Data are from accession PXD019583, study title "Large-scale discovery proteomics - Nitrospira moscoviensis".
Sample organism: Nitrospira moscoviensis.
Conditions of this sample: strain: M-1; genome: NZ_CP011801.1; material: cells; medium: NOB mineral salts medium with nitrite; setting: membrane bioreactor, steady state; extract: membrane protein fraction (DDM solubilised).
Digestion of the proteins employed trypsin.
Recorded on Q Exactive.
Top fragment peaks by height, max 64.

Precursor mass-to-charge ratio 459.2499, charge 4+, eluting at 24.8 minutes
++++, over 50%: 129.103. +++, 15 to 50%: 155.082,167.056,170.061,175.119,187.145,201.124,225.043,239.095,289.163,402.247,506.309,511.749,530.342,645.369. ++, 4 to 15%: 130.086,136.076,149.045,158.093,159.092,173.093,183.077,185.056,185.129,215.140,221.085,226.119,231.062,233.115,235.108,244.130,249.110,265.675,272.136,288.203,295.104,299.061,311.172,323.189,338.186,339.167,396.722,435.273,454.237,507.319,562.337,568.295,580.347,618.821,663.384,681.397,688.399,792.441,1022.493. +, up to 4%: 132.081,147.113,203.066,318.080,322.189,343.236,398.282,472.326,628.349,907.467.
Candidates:
* EAGVKLTIDDFDKINR: 0.99
Elemental formula: C80H132N22O27; Calculated mass: 1832.9632 Da; Mass error: +4.0 ppm; Explained intensity: 37%; Bonds covered: 10 of 15; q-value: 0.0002; Taxon: Nitrospira moscoviensis; Order not fixed by the main ion series: E1-L6
Ions assigned:
  158.093 y1-17
  173.093 a2
  175.119 y1
  183.077 b2-18
  265.675 y4^2+
  272.136 y2-17
  289.163 y2
  323.189 y5^2+
  339.167 b4-18
  343.236 KLT internal
  396.722 y6^2+
  402.247 y3
  454.237 y7^2+
  511.749 y8^2+
  530.342 y4
  568.295 y9^2+
  580.347 b6-18
  618.821 y10^2+
  628.349 y5-17
  645.369 y5
  681.397 b7-18
  792.441 y6
  907.467 y7
  1022.493 y8